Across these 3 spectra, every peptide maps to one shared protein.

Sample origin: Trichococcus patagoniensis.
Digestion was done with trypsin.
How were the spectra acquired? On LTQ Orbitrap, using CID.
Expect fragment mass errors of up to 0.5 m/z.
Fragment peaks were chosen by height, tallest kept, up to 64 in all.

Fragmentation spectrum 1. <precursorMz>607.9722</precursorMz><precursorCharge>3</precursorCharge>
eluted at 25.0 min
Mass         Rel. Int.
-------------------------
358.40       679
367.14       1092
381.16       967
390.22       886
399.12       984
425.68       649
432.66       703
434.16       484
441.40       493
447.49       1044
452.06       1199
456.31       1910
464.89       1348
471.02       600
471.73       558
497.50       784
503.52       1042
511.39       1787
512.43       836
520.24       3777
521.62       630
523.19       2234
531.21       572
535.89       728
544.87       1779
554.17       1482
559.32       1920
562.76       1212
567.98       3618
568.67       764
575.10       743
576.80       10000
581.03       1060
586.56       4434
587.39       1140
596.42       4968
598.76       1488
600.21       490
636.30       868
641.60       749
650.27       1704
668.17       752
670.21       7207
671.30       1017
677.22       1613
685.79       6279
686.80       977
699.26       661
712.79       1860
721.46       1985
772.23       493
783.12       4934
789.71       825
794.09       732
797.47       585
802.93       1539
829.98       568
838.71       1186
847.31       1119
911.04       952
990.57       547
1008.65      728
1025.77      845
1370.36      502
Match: KDHAPTM[+15.9949]NQLFAAYAK
Confidence: 98%
Assigned peaks:
381.16: y3
399.12: b7++
452.06: b4 or y4
456.31: y8++ or b8++
520.24: b9++
523.19: y5
531.21: b5-H2O
559.32: b15+++ or y15-H2O+++
576.80: b10++
586.56: y10++
650.27: b6 or b11++
670.21: y6
671.30: y6 iso1
685.79: y12++ or b12++
721.46: y13++ or b13++
783.12: y7
789.71: y14++
802.93: b14++
847.31: y15++

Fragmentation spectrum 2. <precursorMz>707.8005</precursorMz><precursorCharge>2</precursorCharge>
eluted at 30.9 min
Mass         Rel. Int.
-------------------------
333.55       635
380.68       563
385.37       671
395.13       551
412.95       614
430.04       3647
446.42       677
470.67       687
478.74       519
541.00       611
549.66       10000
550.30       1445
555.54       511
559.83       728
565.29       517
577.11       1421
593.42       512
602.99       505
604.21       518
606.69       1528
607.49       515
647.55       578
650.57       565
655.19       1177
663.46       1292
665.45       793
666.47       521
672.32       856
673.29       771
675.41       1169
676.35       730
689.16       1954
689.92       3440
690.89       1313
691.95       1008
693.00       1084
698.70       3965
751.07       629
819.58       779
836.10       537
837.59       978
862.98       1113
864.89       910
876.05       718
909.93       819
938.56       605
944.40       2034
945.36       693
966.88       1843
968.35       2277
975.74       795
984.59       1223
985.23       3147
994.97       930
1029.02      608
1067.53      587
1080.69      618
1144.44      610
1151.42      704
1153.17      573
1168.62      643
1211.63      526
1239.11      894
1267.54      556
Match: SDMIDEFM[+15.9949]PKGE
Confidence: 95%
Assigned peaks:
430.04: y4
577.11: y5
606.69: y10++
655.19: y11-H2O++
698.70: prec-H2O++
968.35: y8
985.23: b8
1267.54: b11

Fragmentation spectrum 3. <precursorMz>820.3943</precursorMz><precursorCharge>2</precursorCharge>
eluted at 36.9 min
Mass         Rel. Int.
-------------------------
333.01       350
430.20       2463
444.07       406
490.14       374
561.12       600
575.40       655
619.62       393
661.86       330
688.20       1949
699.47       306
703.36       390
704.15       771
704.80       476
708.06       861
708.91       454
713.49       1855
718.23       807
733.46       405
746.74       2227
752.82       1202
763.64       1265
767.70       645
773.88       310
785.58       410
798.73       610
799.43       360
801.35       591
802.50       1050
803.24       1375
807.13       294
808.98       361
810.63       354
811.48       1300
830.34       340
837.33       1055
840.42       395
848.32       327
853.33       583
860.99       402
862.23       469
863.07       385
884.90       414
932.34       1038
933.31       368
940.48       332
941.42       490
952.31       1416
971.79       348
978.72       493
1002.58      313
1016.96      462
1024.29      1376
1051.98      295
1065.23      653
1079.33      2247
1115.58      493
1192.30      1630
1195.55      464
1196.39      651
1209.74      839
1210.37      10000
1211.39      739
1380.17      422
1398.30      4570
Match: IKSDMIDEFMPKGE
Confidence: 99%
Assigned peaks:
333.01: y3
430.20: y4
444.07: b4
561.12: y5
688.20: b6
708.06: y6
708.91: y6 iso1
718.23: b12++
746.74: b13++
763.64: y13++
803.24: b7
811.48: prec-H2O++
837.33: y7
932.34: b8
933.31: b8 iso1
952.31: y8
1079.33: b9
1192.30: b10-H2O
1196.39: y10
1210.37: b10
1211.39: b10 iso1
1398.30: y12

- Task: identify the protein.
  V-type ATP synthase beta chain (atpB, A0A2T5IRH0).

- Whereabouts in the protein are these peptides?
  KDHAPTMNQLFAAYAK (363-378), IKSDMIDEFMPKGE (445-458), SDMIDEFMPKGE (447-458).

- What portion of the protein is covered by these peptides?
  They cover 30 of 458 residues (7%).